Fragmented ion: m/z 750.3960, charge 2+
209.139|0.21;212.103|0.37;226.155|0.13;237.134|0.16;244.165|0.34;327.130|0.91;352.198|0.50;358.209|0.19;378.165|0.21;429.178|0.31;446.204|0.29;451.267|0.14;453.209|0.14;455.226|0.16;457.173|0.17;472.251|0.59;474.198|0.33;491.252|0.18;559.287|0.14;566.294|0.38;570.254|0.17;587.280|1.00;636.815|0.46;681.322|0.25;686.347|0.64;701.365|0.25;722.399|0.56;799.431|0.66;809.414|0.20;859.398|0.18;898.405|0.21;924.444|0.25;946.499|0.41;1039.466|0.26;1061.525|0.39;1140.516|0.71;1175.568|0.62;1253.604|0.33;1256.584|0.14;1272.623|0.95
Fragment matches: 244.165 (y2), 358.209 (y4), 472.251 (y5), 587.280 (y6), 686.347 (y7), 799.431 (y8), 946.499 (y9), 1061.525 (y10), 1175.568 (y11), 1272.623 (y12), 636.815 (y12 2+), 701.365 (b6), 226.155 (y2-H2O), 455.226 (y5-NH3), 570.254 (y6-NH3), 212.103 (internal PN), 327.130 (internal PND), 474.198 (internal PNDF)
Candidate: VKPNDFLVDNGGPK - very high
Chemical formula: C67H106N18O21 | Share of listed intensity explained: 59% | Bonds covered: 10 of 13 | Protein match: Hemagglutinin-related protein (CT0068, Q8KGA0) | Position in protein: 180-193 | Measured neutral mass: 1498.777 Da | Specificity: one end was not made by the enzyme | Residues whose order the peaks leave open: V1-K2, P13-K14

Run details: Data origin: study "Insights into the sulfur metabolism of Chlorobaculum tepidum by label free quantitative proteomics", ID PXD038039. Sample organism: Chlorobaculum tepidum TLS. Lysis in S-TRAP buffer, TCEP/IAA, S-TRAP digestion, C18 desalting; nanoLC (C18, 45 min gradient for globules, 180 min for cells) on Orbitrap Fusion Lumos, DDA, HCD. Recorded for this sample: material: whole cell lysate; time: 40 hours post incubation. The protein sample was treated with trypsin for digestion. Fragment ions were generated by HCD.